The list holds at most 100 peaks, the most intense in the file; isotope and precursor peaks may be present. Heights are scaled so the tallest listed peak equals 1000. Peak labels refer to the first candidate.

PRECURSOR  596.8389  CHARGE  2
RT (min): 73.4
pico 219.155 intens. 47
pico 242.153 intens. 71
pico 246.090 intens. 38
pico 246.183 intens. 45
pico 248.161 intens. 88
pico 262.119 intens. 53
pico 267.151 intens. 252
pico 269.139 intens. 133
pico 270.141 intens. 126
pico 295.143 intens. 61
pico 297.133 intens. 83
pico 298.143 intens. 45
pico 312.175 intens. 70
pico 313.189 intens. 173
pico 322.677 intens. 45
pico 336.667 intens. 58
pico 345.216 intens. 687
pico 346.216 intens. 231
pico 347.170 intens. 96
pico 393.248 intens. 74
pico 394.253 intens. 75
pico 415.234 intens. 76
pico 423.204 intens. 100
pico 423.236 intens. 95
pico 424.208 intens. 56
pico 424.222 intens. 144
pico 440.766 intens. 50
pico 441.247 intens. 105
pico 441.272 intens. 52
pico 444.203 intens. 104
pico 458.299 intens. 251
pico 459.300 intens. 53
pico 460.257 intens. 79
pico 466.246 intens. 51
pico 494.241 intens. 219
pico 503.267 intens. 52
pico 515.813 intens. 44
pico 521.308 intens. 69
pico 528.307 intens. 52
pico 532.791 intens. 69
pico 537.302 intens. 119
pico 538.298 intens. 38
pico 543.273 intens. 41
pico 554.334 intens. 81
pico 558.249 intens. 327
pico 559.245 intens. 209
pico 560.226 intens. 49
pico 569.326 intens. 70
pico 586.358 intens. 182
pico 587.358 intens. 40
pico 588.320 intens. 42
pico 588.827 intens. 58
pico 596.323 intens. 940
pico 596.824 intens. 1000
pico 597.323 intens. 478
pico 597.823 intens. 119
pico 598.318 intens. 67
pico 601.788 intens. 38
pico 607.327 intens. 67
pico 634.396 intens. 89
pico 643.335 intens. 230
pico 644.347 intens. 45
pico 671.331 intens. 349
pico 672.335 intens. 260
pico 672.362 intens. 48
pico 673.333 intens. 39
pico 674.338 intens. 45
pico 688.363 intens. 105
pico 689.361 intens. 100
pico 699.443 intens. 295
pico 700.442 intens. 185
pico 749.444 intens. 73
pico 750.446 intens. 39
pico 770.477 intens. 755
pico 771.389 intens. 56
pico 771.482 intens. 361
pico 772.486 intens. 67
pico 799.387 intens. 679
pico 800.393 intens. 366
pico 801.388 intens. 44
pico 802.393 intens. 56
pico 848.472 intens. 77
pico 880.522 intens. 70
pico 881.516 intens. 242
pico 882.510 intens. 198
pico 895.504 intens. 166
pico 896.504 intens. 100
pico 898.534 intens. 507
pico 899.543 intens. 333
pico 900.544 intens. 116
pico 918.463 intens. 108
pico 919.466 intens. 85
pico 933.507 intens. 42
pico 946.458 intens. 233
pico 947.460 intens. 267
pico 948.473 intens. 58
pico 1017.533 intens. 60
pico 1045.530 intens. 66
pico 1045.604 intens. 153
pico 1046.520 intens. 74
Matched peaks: 770.48 is y7, 345.22 is y3, 898.53 is y8, 771.48 is y7 M+1, 899.54 is y8 M+1, 699.44 is y6, 267.15 is a2, 458.30 is y4, 881.52 is y8-NH3, 346.22 is y3 M+1, 494.24 is b4, 700.44 is y6 M+1, 586.36 is y5, 313.19 is int. QAL, 1045.60 is y9, 900.54 is y8 M+2, 441.25 is int. QALQ, 423.20 is b3, 347.17 is int. FQA, 248.16 is y2, 460.26 is int. FQAL, 848.47 is b7, 569.33 is y5-NH3, 880.52 is y8-H2O, 607.33 is b5, 772.49 is y7 M+2, 295.14 is b2, 588.83 is parent-NH3++ M+1, 424.21 is b3 M+1, 459.30 is y4 M+1, 441.27 is y4-NH3, 466.25 is a4, 440.77 is y8-H2O++, 588.32 is parent-NH3++, 587.36 is y5 M+1
Possible identities:
* FFQALQIPTK: 99%
Theoretical neutral mass: 1191.6652 Da; Intensity explained: 40%; Cleavages seen: 8 of 9; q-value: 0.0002; Observed mass: 1191.663 Da; Peptide ends: one end was not made by the enzyme

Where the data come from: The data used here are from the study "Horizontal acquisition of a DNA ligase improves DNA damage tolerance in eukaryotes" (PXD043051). Species sampled: Adineta vaga. Recorded for this sample: material: whole animal soluble protein extract. Peptides were produced with trypsin as the protease. Spectra were acquired on timsTOF Pro.